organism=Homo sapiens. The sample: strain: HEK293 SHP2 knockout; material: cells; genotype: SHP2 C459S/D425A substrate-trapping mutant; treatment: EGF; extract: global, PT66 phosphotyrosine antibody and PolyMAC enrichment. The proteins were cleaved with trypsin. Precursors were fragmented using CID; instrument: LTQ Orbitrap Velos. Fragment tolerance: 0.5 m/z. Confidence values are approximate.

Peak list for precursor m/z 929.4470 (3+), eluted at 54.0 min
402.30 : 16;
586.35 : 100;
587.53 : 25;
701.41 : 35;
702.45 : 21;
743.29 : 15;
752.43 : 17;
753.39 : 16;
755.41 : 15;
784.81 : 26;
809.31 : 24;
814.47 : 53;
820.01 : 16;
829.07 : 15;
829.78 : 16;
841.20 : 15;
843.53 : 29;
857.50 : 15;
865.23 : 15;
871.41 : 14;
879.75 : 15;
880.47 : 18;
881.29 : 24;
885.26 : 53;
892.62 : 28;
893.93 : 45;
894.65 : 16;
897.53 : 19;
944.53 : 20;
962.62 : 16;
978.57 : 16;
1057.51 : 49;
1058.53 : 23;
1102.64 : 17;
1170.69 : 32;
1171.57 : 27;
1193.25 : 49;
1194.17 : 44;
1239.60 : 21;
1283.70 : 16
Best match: AASTAPSSTSTPAASSAGLIY[Phospho]IDPSNLR, 90%
Modifications: phosphorylation on Y21
Molecular formula: C115H189N32O46P
Bonds covered: 8 of 27
Protein match: E3 ubiquitin-protein ligase UBR5 (UBR5, O95071)
Protein's organism: Homo sapiens
Neutral mass: 2785.319 Da
Assignments:
402.30 : 16 <y3+>;
586.35 : 100 <y5+ or b7+>;
587.53 : 25 <?>;
701.41 : 35 <y6+>;
702.45 : 21 <?>;
743.29 : 15 <?>;
752.43 : 17 <b18++>;
753.39 : 16 <?>;
755.41 : 15 <?>;
784.81 : 26 <?>;
809.31 : 24 <b19++>;
814.47 : 53 <y7+>;
820.01 : 16 <y15-H2O++>;
829.07 : 15 <y15++>;
829.78 : 16 <?>;
841.20 : 15 <?>;
843.53 : 29 <?>;
857.50 : 15 <?>;
865.23 : 15 <?>;
871.41 : 14 <?>;
879.75 : 15 <?>;
880.47 : 18 <?>;
881.29 : 24 <?>;
885.26 : 53 <?>;
892.62 : 28 <?>;
893.93 : 45 <?>;
894.65 : 16 <?>;
897.53 : 19 <?>;
944.53 : 20 <b11-H2O+>;
962.62 : 16 <b11+>;
978.57 : 16 <?>;
1057.51 : 49 <y8+>;
1058.53 : 23 <y8+ M+1>;
1102.64 : 17 <?>;
1170.69 : 32 <y9+>;
1171.57 : 27 <y9+ M+1>;
1193.25 : 49 <y23++ or b25++>;
1194.17 : 44 <?>;
1239.60 : 21 <?>;
1283.70 : 16 <y10+>